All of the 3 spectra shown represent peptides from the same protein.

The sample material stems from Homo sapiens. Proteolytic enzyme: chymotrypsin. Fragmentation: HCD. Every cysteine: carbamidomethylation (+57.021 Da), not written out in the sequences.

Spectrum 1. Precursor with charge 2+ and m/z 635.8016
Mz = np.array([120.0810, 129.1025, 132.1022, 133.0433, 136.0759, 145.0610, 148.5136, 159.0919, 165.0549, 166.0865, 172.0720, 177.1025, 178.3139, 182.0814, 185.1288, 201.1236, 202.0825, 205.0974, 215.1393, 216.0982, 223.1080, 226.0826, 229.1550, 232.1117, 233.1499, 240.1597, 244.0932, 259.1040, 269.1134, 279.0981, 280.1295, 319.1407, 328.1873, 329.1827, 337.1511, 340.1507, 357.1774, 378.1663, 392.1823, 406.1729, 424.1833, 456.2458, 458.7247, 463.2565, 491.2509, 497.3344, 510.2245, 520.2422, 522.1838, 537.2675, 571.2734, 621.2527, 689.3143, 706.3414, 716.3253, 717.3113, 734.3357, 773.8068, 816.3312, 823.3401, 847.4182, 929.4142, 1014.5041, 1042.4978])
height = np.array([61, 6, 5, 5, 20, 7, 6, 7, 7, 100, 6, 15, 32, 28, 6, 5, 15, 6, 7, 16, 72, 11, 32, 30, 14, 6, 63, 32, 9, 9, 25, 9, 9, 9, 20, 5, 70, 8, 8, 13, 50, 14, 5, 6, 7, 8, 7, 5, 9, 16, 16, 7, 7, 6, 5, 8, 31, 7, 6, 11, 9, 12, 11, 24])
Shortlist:
- NEIVDYISGGGF (prob. 99%)
Marked peaks:
166.0865	y(1) +F
223.1080	y(2) +G
280.1295	y(3) +G
337.1511	y(4) +G
424.1833	y(5) +S
537.2675	y(6) +I
244.0932	b(2) +NE
357.1774	b(3) +I
456.2458	b(4) +V
571.2734	b(5) +D
734.3357	b(6) +Y
847.4182	b(7) +I
205.0974	y(2)-18
319.1407	y(4)-18
406.1729	y(5)-18
226.0826	b(2)-18
340.1507	b(3)-17
716.3253	b(6)-18
717.3113	b(6)-17
216.0982	a(2)
329.1827	a(3)
706.3414	a(6)
145.0610	internal SG
172.0720	internal GGG
201.1236	internal IS
202.0825	internal SGG
259.1040	internal SGGG
279.0981	internal DY
328.1873	internal IVD
378.1663	internal VDY
392.1823	internal DYI
491.2509	internal IVDY
120.0810	imm. F
136.0759	imm. Y

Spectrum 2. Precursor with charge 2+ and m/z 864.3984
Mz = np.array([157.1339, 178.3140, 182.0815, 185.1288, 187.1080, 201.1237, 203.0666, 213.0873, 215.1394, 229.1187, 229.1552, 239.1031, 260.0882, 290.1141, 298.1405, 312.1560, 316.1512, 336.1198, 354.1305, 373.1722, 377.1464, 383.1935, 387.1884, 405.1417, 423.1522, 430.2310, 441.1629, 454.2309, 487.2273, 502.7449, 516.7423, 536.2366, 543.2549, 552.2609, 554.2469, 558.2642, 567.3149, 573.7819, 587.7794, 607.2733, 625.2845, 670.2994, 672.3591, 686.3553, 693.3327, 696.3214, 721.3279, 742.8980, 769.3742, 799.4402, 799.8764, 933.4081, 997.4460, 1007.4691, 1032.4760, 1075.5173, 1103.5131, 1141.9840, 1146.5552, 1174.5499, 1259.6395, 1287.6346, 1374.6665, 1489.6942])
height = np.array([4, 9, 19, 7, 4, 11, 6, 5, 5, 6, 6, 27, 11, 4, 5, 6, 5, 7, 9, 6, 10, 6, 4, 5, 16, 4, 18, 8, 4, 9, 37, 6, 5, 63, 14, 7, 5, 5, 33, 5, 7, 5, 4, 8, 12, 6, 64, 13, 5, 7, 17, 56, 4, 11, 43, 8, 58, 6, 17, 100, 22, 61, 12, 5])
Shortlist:
- N(+0.98)ASGRAYPDVAALSDGY (prob. 95%)
Marked peaks:
182.0815	y(1) +Y
239.1031	y(2) +G
354.1305	y(3) +D
441.1629	y(4) +S
554.2469	y(5) +L
625.2845	y(6) +A
696.3214	y(7) +A
1007.4691	y(10) +PDV
487.2273	b(5)
558.2642	b(6) +A
721.3279	b(7) +Y
933.4081	b(9) +PD
1032.4760	b(10) +V
516.7423	b(10)^2
1103.5131	b(11) +A
552.2609	b(11)^2
1174.5499	b(12) +A
587.7794	b(12)^2
1287.6346	b(13) +L
1374.6665	b(14) +S
1489.6942	b(15) +D
336.1198	y(3)-18
423.1522	y(4)-18
536.2366	y(5)-18
607.2733	y(6)-18
543.2549	b(11)-18^2
693.3327	a(7)
1075.5173	a(11)
1146.5552	a(12)
1259.6395	a(13)
157.1339	internal AL-28
185.1288	internal AL
201.1237	internal LS
203.0666	internal SD
213.0873	internal PD
260.0882	internal SDG
298.1405	internal LSD-18
312.1560	internal PDV
316.1512	internal LSD
373.1722	internal LSDG
383.1935	internal PDVA
387.1884	internal ALSD
454.2309	internal PDVAA
567.3149	internal PDVAAL

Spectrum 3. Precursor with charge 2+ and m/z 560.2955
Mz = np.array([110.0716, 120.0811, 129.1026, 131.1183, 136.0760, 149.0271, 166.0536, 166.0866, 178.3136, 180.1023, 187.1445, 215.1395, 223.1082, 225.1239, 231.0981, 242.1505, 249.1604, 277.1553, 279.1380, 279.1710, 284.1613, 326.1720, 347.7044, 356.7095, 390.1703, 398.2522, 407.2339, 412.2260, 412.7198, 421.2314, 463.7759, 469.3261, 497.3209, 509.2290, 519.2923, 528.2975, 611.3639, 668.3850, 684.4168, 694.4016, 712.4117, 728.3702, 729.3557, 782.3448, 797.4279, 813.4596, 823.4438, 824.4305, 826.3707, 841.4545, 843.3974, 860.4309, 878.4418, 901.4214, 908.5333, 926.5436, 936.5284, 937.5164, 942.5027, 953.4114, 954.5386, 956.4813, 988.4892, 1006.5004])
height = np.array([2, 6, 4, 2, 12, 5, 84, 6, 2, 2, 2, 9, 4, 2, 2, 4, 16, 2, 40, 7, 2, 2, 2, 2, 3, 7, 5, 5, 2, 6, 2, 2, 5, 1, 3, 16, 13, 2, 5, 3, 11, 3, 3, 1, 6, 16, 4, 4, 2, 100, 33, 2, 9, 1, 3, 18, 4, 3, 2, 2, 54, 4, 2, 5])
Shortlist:
- IQRVNTELM(+15.99) (prob. 99%)
Marked peaks:
166.0536	y(1) +M(+15.99)
279.1380	y(2) +L
509.2290	y(4) +TE
878.4418	y(7) +RVN
1006.5004	y(8) +Q
242.1505	b(2) +IQ
398.2522	b(3) +R
497.3209	b(4) +V
611.3639	b(5) +N
712.4117	b(6) +T
356.7095	b(6)^2
841.4545	b(7) +E
421.2314	b(7)^2
954.5386	b(8) +L
215.1395	y(2)-64
390.1703	y(3)-18
860.4309	y(7)-18
942.5027	y(8)-64
988.4892	y(8)-18
225.1239	b(2)-17
694.4016	b(6)-18
347.7044	b(6)-18^2
823.4438	b(7)-18
824.4305	b(7)-17
412.2260	b(7)-18^2
412.7198	b(7)-17^2
936.5284	b(8)-18
937.5164	b(8)-17
469.3261	a(4)
684.4168	a(6)
813.4596	a(7)
926.5436	a(8)
528.2975	prec-64^2
231.0981	internal TE

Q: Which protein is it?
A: Tripeptidyl-peptidase 1 (TPP1, O14773).

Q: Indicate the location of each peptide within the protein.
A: IQRVNTELM (337-345), NEIVDYISGGGF (401-412), NASGRAYPDVAALSDGY (443-459).

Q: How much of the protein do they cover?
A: 38 of 563 amino acid residues (7%).